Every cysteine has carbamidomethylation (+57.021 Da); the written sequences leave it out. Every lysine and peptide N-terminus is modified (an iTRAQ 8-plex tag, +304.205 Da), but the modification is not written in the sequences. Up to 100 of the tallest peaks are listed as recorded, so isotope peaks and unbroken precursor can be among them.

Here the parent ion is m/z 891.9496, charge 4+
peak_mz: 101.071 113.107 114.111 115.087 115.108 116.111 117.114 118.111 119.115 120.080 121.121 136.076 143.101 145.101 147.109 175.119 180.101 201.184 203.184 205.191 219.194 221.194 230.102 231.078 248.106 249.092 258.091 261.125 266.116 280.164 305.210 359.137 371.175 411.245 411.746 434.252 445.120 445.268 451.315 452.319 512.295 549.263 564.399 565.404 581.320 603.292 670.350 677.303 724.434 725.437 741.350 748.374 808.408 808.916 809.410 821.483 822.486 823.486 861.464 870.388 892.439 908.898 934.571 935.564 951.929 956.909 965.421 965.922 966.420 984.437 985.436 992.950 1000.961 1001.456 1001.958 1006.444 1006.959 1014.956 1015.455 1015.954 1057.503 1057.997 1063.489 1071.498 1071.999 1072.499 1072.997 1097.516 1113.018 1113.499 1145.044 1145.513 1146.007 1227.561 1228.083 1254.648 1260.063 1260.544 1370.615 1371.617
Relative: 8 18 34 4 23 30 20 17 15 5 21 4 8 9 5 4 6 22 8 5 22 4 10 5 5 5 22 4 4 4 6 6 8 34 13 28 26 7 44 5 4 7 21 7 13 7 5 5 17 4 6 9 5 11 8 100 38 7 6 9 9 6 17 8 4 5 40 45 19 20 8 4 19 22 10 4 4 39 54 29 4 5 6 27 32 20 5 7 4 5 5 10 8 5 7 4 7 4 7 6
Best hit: EFCENLSADCRENVIM[Oxidation]TQILPCIK
ID confidence: 99%
PTMs: oxidation on M16
Precursor neutral mass: 3563.769 Da
Order taken from the database: S7-D9, C10-N13, M16-I19
Fragment ions: 451.32 is y1; 564.40 is y2; 724.43 is y3; 821.48 is y4; 411.25 is y4^2; 934.57 is y5; 434.25 is b1; 581.32 is b2; 741.35 is b3; 870.39 is b4; 984.44 is b5; 1097.52 is b6; 1370.62 is b9; 965.42 is b13^2; 1014.96 is b14^2; 1071.50 is b15^2; 956.91 is b13-NH3^2; 1006.44 is b14-NH3^2; 231.08 is int(M[Oxidation]T-H2O); 249.09 is int(M[Oxidation]T); 258.09 is int(PC); 261.13 is int(IM[Oxidation]); 371.18 is int(LPC); 101.07 is immonium Q; 305.21 is tag ion; 113.11 is tag reporter; 114.11 is tag reporter; 115.11 is tag reporter; 116.11 is tag reporter; 117.11 is tag reporter; 118.11 is tag reporter; 119.12 is tag reporter; 121.12 is tag reporter; 411.75 is y4^2 M+1; 452.32 is y1 M+1; 565.40 is y2 M+1; 725.44 is y3 M+1; 822.49 is y4 M+1; 823.49 is y4 M+2; 935.56 is y5 M+1; 965.92 is b13^2 M+1; 966.42 is b13^2 M+2; 985.44 is b5 M+1; 1006.96 is b14-NH3^2 M+1; 1015.46 is b14^2 M+1; 1015.95 is b14^2 M+2; 1072.00 is b15^2 M+1; 1072.50 is b15^2 M+2; 1073.00 is b15^2 M+3; 1371.62 is b9 M+1

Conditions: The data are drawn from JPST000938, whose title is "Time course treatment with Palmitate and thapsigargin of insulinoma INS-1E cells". The material is from Rattus rattus. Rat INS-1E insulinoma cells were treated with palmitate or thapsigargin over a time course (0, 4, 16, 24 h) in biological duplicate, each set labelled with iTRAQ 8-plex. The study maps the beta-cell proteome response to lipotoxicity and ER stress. Sample details: material: INS-1E insulinoma cells; strain: INS-1E. The enzyme used for digestion was trypsin. Instrument = LTQ Orbitrap Velos; fragmentation = HCD.